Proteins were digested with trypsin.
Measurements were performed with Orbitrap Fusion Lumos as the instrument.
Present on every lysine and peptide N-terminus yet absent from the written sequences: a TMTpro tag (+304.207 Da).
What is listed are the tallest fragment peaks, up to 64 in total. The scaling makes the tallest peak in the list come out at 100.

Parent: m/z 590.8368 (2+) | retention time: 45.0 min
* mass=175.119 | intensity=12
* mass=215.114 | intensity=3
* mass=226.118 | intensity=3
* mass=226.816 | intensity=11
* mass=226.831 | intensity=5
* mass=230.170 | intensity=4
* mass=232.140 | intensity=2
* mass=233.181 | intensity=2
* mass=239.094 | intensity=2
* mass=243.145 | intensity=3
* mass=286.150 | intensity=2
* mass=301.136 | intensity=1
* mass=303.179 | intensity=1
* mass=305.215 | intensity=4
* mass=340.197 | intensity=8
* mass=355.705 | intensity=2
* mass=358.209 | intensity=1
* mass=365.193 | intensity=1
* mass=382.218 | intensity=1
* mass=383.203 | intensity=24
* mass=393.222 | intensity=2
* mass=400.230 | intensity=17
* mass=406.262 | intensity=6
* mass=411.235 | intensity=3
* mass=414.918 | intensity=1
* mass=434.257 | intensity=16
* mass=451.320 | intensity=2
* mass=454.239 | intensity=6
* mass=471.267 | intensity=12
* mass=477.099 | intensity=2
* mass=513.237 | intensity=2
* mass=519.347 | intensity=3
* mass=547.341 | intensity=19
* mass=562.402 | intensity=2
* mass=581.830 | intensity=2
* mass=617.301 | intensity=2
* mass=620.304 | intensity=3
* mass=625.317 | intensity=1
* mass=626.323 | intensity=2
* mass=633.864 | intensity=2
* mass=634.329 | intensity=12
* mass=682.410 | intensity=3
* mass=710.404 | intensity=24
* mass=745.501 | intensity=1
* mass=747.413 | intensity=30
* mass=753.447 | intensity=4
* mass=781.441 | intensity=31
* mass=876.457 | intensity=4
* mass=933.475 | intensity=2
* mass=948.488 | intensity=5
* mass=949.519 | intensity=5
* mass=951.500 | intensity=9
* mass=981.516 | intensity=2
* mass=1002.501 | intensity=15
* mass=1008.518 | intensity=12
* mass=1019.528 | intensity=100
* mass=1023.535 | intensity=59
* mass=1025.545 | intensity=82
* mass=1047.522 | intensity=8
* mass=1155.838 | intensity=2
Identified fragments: y1 175.12, y2-NH3 215.11, PAG internal 226.12, y2 232.14, y3-NH3 286.15, y3 303.18, cleaved tag 305.22, y4-H2O 382.22, y4-NH3 383.20, y4 400.23, a1 406.26, b1 434.26, y5-NH3 454.24, y5 471.27, a2 519.35, b2 547.34, p-H2O^2 581.83, y6-NH3 617.30, y6 634.33, a3 682.41, b3 710.40, y7 747.41, a4 753.45, b4 781.44
Sequence: EIYAPAGR
Assignment confidence: 0.99
Lower-ranked matches: none
Modified residues: only the fixed ones; Monoisotopic mass: 1179.6573 Da; Mass error: +1.5 ppm; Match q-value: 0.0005; Observed mass: 1179.659 Da